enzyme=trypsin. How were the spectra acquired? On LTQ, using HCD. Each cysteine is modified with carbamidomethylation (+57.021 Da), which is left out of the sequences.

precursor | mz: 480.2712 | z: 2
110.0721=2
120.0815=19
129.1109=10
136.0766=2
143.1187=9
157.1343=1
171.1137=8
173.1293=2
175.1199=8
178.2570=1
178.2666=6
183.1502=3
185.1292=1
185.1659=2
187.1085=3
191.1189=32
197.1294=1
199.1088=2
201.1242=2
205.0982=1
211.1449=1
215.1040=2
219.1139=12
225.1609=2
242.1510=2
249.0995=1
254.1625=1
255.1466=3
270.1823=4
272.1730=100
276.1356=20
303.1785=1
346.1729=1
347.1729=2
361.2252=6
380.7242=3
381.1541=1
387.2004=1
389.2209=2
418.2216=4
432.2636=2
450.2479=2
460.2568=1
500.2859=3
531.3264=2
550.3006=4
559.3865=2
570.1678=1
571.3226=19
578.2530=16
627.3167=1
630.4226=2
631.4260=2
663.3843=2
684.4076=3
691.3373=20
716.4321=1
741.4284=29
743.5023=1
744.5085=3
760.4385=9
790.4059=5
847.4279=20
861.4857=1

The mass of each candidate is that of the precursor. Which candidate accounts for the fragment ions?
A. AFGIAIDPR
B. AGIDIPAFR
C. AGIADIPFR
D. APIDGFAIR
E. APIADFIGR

A, that is, AFGIAIDPR. For the b and y ions, the match counts are 11 for A, 2 for B, 2 for C, 1 for D and 1 for E.

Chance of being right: 99%
Peak assignments: 120.08 Imm-F, 143.12 internal GI-CO, 157.13 internal IA-CO, 171.11 internal GI, 175.12 y1, 185.13 internal IA, 191.12 a2, 205.10 internal FG, 219.11 b2, 242.15 internal GIA, 254.16 y2-H2O, 255.15 y2-NH3, 272.17 y2, 276.14 b3, 361.23 a4, 387.20 y3, 389.22 b4, 432.26 a5, 460.26 b5, 500.29 y4, 571.32 y5, 684.41 y6, 741.43 y7